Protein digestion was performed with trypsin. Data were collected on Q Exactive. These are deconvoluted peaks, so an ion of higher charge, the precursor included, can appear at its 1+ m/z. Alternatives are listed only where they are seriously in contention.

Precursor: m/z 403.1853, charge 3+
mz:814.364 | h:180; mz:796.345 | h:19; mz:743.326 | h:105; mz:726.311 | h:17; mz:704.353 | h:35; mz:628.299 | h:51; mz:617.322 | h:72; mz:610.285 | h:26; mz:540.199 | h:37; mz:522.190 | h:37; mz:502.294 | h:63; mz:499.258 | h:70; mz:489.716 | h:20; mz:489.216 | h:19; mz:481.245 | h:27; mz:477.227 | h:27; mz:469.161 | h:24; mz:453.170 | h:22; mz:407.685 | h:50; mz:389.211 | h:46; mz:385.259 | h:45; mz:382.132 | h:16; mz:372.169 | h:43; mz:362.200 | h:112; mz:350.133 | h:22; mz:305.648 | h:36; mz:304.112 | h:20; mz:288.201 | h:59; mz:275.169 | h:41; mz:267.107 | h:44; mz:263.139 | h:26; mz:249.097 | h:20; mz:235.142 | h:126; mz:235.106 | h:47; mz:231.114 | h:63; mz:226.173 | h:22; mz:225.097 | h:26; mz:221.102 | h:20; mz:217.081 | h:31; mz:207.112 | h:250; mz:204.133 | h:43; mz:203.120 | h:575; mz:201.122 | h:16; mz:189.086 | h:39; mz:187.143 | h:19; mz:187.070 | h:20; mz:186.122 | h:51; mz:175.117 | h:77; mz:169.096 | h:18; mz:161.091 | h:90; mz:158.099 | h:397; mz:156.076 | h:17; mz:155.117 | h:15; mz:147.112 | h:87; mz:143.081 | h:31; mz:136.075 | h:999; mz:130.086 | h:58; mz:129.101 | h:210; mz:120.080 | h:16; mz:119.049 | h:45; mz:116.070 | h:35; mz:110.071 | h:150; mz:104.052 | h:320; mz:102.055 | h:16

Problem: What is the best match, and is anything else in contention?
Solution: MVYADEHSAGK (very high)

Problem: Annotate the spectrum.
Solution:
m/z 102.055: immonium E
m/z 104.052: immonium M
m/z 110.071: immonium H
m/z 129.101: y1-H2O
m/z 130.086: y1-NH3
m/z 136.075: immonium Y
m/z 147.112: y1
m/z 186.122: y2-H2O
m/z 187.070: int AD
m/z 203.120: a2
m/z 204.133: y2
m/z 207.112: int YA-CO
m/z 225.097: int HS
m/z 231.114: b2
m/z 235.106: int YA
m/z 235.142: int VY-CO
m/z 249.097: int EH-H2O
m/z 263.139: int VY
m/z 267.107: int EH
m/z 275.169: y3
m/z 305.648: y6-H2O++
m/z 350.133: int YAD
m/z 362.200: y4
m/z 372.169: y7++
m/z 382.132: int DEH
m/z 407.685: y8++
m/z 453.170: int ADEH
m/z 469.161: int DEHS
m/z 481.245: y5-H2O
m/z 489.216: y9++
m/z 489.716: y9++ M+1
m/z 499.258: y5
m/z 610.285: y6-H2O
m/z 628.299: y6
m/z 743.326: y7
m/z 796.345: y8-H2O
m/z 814.364: y8

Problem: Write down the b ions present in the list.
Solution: b2.